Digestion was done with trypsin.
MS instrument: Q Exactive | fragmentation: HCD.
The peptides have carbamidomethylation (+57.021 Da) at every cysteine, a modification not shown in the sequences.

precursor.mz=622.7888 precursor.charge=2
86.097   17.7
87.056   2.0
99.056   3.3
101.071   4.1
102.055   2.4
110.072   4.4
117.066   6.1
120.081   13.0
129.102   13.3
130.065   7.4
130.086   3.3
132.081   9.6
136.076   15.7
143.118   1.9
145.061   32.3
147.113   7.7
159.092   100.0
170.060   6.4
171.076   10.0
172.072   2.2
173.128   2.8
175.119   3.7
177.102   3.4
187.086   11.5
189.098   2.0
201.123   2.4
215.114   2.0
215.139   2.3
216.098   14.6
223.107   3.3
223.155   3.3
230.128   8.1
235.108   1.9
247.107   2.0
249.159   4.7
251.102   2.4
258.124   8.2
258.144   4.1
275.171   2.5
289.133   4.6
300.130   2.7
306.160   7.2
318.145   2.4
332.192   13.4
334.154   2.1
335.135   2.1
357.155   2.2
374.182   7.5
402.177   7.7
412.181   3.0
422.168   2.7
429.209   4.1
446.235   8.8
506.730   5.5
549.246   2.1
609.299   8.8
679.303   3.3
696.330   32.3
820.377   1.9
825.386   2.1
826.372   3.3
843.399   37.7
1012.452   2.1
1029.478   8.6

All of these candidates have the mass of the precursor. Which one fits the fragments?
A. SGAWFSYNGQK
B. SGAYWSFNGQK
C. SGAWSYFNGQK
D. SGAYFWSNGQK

Choice A (SGAWFSYNGQK).

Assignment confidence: 0.99
Assigned peaks: immonium N = 87.06, immonium Q = 101.07, a2 = 117.07, immonium F = 120.08, y1-H2O = 129.10, y1-NH3 = 130.09, immonium Y = 136.08, b2 = 145.06, y1 = 147.11, immonium W = 159.09, NG internal = 172.07, b3 = 216.10, SY-CO internal = 223.11, AW-CO internal = 230.13, FS internal = 235.11, SY internal = 251.10, AW internal = 258.12, y2-NH3 = 258.14, y2 = 275.17, NGQ internal = 300.13, WF-CO internal = 306.16, y3 = 332.19, WF internal = 334.15, YNG internal = 335.14, a4 = 374.18, b4 = 402.18, SYNG internal = 422.17, y4-NH3 = 429.21, y4 = 446.24, y8-NH3++ = 506.73, b5 = 549.25, y5 = 609.30, y6-NH3 = 679.30, y6 = 696.33, y7-H2O = 825.39, y7-NH3 = 826.37, y7 = 843.40, y8-NH3 = 1012.45, y8 = 1029.48